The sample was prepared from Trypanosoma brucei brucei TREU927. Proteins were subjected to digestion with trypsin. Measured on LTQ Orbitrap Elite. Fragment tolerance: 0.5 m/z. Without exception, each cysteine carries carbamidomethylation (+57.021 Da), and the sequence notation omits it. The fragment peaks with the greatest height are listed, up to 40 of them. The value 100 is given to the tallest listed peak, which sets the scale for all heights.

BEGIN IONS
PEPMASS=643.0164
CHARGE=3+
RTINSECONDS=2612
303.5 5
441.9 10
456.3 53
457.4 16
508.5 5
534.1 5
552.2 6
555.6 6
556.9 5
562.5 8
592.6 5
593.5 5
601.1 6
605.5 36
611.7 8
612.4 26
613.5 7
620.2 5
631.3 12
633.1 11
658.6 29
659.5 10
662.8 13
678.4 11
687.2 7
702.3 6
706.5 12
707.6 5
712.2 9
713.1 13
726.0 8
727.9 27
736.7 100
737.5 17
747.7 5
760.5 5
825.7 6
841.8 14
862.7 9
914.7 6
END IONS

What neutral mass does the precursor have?
1926.027 Da, which is the difference m/z − 1.00728 multiplied by 3.

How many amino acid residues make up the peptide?
The peptide has 19 residues.

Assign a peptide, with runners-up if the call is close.
RSLNVGVVGMGNMGVPIAR - confident

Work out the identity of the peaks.
y4: 456.3
y6: 612.4
b8: 825.7
b9 2+: 441.9
b13 2+: 658.6
b14 2+: 687.2
b15 2+: 736.7
b17 2+: 841.8
y4 isotope: 457.4
y6 isotope: 613.5

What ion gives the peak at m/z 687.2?
That peak, m/z 687.2, is b14 2+: the first 14 residues (RSLNVGVVGMGNMG), charge 2+.

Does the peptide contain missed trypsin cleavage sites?
Yes; the enzyme missed 1, after R1.

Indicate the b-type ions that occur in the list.
b8, b9, b13, b14, b15 and b17.

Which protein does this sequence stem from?
Dehydrogenase-like protein (Tb03.27F10.410, Q57WY0), residues 6 to 24.